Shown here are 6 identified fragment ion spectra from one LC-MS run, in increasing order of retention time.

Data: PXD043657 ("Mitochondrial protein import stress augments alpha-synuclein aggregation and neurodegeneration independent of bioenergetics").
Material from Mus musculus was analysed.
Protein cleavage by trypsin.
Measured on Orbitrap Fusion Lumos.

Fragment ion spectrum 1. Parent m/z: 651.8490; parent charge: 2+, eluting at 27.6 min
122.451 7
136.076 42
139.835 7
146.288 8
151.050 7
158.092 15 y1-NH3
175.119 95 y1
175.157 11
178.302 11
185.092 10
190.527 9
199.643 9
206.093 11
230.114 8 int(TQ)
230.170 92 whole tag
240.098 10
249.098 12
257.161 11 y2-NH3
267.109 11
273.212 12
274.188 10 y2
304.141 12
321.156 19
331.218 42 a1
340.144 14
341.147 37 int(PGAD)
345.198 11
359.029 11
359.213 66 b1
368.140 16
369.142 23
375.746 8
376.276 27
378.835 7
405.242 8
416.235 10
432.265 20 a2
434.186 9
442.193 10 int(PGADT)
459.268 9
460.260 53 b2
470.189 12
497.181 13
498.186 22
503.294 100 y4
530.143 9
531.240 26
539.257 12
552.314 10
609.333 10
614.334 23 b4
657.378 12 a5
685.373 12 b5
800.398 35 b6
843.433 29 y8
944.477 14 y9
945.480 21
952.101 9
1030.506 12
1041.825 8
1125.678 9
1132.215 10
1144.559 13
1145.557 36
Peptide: [TMT6plex]-ETPGADTQVR
Estimated probability: 0.99
Calculated mass: 1301.6778 Da; Precursor error: +4.3 ppm; Explained intensity: 53%

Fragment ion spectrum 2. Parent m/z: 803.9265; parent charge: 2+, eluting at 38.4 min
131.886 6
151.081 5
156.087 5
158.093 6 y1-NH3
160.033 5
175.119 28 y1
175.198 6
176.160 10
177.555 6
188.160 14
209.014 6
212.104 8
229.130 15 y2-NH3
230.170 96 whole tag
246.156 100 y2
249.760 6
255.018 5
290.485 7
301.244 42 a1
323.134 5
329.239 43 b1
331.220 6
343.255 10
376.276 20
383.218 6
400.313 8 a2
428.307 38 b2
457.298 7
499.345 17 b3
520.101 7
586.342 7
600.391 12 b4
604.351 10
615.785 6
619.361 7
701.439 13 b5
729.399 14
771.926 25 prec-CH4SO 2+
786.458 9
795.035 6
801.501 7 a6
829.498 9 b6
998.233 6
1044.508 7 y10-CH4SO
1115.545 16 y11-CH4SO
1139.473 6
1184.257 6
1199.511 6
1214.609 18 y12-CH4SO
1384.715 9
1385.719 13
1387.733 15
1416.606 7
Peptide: [TMT6plex]-VVATTQM[Oxidation]QAADAR
Estimated probability: 0.99
Calculated mass: 1605.8347 Da; Precursor error: +2.3 ppm; Explained intensity: 64%

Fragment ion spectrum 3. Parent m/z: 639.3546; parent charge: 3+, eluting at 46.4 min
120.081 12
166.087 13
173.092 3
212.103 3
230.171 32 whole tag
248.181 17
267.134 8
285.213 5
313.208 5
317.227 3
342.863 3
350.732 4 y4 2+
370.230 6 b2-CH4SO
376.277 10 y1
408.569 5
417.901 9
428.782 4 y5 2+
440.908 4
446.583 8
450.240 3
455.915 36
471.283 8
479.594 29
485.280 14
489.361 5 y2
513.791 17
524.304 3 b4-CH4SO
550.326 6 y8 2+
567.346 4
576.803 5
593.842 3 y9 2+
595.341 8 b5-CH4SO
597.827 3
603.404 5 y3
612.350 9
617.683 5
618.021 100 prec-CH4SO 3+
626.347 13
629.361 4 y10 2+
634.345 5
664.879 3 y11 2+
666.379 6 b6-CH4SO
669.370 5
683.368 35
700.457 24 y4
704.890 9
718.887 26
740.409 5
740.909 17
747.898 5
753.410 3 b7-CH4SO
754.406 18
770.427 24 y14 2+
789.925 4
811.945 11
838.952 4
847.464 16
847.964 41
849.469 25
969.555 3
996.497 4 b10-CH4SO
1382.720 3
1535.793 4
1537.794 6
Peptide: [TMT6plex]-M[Oxidation]GPGAASGGERPNLK[TMT6plex]
Estimated probability: 0.90
Calculated mass: 1915.0351 Da; Precursor error: +3.6 ppm; Explained intensity: 34%

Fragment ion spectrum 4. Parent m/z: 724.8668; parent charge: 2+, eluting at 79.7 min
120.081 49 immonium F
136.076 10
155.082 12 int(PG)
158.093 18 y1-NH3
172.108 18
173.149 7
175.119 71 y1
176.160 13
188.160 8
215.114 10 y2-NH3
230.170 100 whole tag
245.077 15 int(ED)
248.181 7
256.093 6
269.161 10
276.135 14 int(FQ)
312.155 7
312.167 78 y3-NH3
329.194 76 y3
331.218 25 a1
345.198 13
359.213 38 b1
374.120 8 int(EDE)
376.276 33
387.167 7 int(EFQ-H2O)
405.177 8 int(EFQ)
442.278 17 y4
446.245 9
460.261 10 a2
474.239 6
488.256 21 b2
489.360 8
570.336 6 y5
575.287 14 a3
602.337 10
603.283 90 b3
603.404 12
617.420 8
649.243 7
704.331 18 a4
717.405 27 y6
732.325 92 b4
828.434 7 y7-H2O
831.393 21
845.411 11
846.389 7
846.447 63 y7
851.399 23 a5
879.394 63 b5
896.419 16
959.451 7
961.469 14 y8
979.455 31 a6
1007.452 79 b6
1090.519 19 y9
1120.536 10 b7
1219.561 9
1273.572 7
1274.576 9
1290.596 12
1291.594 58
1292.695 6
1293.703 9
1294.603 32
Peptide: [TMT6plex]-EEDEFQIPGR
Estimated probability: 0.99
Calculated mass: 1447.7146 Da; Precursor error: +3.1 ppm; Explained intensity: 74%

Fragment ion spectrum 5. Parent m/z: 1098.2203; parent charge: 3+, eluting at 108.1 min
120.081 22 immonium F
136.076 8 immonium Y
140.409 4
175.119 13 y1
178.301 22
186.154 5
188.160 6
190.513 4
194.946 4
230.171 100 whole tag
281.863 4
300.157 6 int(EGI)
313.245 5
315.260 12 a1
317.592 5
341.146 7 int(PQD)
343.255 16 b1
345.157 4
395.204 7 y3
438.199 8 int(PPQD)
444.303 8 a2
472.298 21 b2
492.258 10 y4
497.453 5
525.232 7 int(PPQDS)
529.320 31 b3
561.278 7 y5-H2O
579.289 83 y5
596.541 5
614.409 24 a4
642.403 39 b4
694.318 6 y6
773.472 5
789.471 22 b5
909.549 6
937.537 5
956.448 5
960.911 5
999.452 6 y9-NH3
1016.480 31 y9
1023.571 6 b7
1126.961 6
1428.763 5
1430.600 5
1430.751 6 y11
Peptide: [TMT6plex]-LEGIFFSC[Carbamidomethyl]STEFNTGK[TMT6plex]PPQDSPYGR
Estimated probability: 0.99
Calculated mass: 3291.6276 Da; Precursor error: +3.5 ppm; Explained intensity: 81%

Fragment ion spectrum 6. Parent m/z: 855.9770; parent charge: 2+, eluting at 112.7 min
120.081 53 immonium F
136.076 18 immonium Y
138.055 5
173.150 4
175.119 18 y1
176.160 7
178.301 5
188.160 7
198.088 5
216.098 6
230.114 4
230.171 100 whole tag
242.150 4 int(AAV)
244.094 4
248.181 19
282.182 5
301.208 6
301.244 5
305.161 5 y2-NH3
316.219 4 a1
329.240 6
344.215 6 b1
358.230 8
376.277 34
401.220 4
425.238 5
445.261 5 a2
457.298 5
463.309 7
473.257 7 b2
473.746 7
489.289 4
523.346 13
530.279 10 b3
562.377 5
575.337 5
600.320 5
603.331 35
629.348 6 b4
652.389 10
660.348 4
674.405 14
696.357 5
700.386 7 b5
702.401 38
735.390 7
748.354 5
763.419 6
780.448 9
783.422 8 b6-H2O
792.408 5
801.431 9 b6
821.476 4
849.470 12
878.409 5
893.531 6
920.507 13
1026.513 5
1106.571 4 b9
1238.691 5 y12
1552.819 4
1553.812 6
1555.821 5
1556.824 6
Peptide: [TMT6plex]-NEGVATYAAAVLFR
Estimated probability: 0.99
Calculated mass: 1709.9304 Da; Precursor error: +5.3 ppm; Explained intensity: 40%